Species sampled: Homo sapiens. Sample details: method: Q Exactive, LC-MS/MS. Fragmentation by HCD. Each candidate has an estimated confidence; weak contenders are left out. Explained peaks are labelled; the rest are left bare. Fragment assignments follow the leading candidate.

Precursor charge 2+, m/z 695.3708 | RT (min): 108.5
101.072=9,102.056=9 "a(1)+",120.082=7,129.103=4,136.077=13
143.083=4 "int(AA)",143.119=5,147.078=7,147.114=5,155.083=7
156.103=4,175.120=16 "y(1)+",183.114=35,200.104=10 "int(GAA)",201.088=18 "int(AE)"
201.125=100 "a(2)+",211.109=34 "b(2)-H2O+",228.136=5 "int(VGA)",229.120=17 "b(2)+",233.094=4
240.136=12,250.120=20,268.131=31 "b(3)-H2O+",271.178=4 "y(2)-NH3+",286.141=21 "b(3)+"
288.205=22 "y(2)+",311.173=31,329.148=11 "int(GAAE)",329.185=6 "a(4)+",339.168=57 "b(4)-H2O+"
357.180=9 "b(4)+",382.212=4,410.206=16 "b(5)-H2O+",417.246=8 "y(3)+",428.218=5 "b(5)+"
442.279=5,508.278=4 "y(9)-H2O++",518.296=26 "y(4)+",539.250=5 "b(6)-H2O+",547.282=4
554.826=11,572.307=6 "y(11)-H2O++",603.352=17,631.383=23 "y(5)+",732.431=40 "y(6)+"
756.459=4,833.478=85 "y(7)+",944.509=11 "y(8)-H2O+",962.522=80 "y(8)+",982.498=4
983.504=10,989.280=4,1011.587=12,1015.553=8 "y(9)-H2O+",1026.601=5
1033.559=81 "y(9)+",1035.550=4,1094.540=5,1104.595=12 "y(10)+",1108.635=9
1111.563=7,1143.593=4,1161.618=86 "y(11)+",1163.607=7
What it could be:
#1 EVGAAETTLTELR 99%
Formula: C58H100N16O23; Precursor mass error: +8.9 ppm; Matched intensity: 76%; Backbone bonds with an ion: 11 of 12; Protein match: Keratin, type I cytoskeletal 18 (KRT18, P05783); Residues: 288-300; Precursor neutral mass: 1388.727 Da